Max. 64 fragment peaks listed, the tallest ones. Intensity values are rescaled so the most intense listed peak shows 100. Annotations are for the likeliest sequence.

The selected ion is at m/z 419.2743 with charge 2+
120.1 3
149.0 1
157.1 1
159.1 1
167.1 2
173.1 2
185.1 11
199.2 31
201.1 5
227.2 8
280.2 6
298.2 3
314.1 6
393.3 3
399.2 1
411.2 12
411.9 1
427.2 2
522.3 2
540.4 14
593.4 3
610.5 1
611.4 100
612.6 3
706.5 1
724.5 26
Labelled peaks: 167.1 = y1-H2O, 185.1 = y1, 199.2 = a2, 227.2 = b2, 393.3 = y3-H2O, 411.2 = y3, 540.4 = y4 or b5, 593.4 = y5-H2O, 611.4 = y5, 612.6 = y5 iso1, 706.5 = y6-H2O, 724.5 = y6
Proposed sequence: LLAEILR(+10) - low, 50%; or LLAELLR(+10) - low, 50%
Precursor neutral mass: 836.534 Da

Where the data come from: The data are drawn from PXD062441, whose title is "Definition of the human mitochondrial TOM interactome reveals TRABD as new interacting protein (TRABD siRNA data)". The sample material stems from Homo sapiens. Peptides were produced with trypsin as the protease. Instrument and fragmentation method: Orbitrap Ascend, HCD. Fragments were measured at unit resolution, so match them within 0.5 m/z.